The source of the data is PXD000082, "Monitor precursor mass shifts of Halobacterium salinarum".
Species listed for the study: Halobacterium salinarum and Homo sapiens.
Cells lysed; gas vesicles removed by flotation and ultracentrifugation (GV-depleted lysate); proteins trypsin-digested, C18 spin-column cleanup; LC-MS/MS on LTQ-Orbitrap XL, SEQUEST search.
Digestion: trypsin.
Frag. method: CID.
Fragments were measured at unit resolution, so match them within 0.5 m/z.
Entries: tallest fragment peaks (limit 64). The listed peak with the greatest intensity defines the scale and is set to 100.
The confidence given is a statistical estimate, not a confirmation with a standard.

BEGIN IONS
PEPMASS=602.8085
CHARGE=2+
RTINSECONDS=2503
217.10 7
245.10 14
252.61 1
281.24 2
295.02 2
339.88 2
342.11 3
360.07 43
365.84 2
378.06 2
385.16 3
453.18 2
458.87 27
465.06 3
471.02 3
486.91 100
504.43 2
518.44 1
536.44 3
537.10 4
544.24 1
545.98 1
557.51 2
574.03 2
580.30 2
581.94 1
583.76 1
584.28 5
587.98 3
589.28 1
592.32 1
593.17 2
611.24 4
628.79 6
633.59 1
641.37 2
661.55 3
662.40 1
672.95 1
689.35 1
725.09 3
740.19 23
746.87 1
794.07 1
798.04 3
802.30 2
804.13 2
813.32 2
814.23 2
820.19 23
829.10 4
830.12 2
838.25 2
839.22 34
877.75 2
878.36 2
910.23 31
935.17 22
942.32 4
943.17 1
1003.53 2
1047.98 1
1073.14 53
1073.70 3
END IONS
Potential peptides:
- GVIDPEEVAYL	near certain
Mods: none; Formula: C55H85N11O19; Monoisotopic mass: 1203.6023 Da; Precursor mass error: +0.1 ppm; Share of listed intensity explained: 41%; Bonds covered: 7 of 10; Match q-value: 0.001; Protein: Pyridoxal phosphate-dependent aminotransferase (VNG_1524C, Q9HPQ4); Residues: 227-237; Species: Halobacterium salinarum; Termini: one end was not made by the enzyme
Annotated peaks: b(10) 1073.14; b(8) 839.22; b(9) 910.23; b(7) 740.19; y(7) 820.19; y(8) 935.17; b(6) 611.24; y(4) 465.06; b(4) 385.16; b(6)-H2O 593.17; y(2) 295.02; y(3) 365.84